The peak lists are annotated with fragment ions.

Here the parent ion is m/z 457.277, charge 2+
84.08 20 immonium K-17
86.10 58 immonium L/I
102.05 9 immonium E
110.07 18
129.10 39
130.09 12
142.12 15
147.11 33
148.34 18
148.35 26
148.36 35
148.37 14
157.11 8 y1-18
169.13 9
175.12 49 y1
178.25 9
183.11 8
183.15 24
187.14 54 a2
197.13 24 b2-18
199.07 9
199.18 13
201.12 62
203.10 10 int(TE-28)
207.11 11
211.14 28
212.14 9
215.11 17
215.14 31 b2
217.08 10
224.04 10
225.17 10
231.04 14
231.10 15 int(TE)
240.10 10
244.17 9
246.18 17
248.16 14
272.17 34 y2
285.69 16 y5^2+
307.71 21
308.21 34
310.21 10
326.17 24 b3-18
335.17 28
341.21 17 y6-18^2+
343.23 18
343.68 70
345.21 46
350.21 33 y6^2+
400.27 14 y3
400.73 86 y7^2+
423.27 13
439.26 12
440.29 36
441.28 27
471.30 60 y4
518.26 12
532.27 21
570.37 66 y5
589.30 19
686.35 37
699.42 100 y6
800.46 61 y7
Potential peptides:
#1 ITEVAKPR [99%]
Modified residues: none
Theoretical neutral mass: 912.5393 Da
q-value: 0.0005
Neutral mass: 912.539 Da

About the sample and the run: Experimental condition: organism: Saccharomyces cerevisiae. Proteolysis was carried out with trypsin. The peptide ions were fragmented by HCD.